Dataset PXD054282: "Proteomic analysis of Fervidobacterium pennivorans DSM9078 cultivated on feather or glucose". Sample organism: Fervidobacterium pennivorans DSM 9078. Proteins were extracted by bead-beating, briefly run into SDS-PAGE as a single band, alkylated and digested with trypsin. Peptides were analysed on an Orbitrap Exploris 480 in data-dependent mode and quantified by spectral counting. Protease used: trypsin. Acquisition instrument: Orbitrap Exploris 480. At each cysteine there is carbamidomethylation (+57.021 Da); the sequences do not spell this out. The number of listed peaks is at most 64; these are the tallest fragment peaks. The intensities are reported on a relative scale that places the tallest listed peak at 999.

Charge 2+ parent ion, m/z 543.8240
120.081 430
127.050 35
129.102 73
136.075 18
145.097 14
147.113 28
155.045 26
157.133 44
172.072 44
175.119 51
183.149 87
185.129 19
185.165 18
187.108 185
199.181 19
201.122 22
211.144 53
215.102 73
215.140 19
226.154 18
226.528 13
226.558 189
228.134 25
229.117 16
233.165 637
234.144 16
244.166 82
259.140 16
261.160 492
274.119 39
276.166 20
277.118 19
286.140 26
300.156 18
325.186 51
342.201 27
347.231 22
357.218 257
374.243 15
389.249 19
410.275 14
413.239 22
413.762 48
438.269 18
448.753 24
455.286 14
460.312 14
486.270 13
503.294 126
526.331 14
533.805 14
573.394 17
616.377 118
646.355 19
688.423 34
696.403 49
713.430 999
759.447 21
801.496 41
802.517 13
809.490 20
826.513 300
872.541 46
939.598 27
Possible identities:
1. DVALDIILSK	good
Calculated monoisotopic mass: 1085.6332 Da; Error: +0.2 ppm; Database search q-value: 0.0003; Organism: Fervidobacterium pennivorans
Identified fragments: 187.108: a2, 129.102: y1-18, 215.102: b2, 872.541: y8, 801.496: y7, 688.423: y6, 147.113: y1, 286.140: b3, 347.231: y3, 573.394: y5, 234.144: y2, 460.312: y4
Probably mixed in: FLLPLNITR, 2+, precursor 543.84. Ions: 175.119: y1, 261.160: b2, 276.166: y2, 374.243: b3, 389.249: y3, 503.294: y4, 616.377: y5, 713.430: y6, 826.513: y7, 939.598: y8